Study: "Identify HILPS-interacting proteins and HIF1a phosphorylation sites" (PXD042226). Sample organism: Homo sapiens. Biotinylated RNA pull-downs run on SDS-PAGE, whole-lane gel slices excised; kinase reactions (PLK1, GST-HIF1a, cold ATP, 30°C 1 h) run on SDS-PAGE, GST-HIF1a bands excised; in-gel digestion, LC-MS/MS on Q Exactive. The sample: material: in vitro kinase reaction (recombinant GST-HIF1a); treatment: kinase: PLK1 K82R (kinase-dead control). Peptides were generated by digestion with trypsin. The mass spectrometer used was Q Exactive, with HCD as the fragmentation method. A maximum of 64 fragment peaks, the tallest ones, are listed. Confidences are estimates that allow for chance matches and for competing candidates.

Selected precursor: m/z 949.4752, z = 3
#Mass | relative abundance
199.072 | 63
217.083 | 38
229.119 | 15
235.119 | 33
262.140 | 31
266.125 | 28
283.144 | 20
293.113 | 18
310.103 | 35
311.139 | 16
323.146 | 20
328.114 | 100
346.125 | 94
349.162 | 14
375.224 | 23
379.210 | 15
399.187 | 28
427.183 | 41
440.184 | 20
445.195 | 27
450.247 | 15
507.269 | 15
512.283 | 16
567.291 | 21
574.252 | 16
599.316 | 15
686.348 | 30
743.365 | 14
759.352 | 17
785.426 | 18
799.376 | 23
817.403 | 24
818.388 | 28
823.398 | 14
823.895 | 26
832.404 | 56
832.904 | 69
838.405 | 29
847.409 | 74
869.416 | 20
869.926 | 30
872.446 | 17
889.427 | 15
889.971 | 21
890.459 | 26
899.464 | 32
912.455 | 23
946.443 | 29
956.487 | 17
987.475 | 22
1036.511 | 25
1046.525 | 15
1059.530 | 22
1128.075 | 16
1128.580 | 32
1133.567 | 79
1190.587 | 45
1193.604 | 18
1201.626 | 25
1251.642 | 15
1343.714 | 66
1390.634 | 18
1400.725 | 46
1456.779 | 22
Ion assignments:
199.072 b(2)-H2O
217.083 b(2)
229.119 internal EV
235.119 internal PH
262.140 y(2)
266.125 internal AH[+57.0215]
283.144 internal FY-CO
293.113 internal YE
311.139 internal FY
323.146 internal H[+57.0215]Q
328.114 b(3)-H2O
346.125 b(3)
349.162 internal PHN
375.224 y(3)
379.210 internal LAH[+57.0215]
427.183 b(4)-H2O
440.184 internal FYE
445.195 b(4)
507.269 internal LAH[+57.0215]Q
512.283 y(4)
567.291 y(10)++
574.252 b(5)-H2O
599.316 y(5)
686.348 y(6)
743.365 b(12)-H2O++
785.426 y(7)
889.971 y(15)++
899.464 y(8)
1036.511 y(9)
1128.075 y(19)++
1128.580 y(19)++ isotope
1133.567 y(10)
1201.626 y(20)++
1343.714 y(12)
1390.634 b(11)
1456.779 y(13)
Call: ESEVFYELAH[+57.0215]QLPLPHNVSSHLDK, likely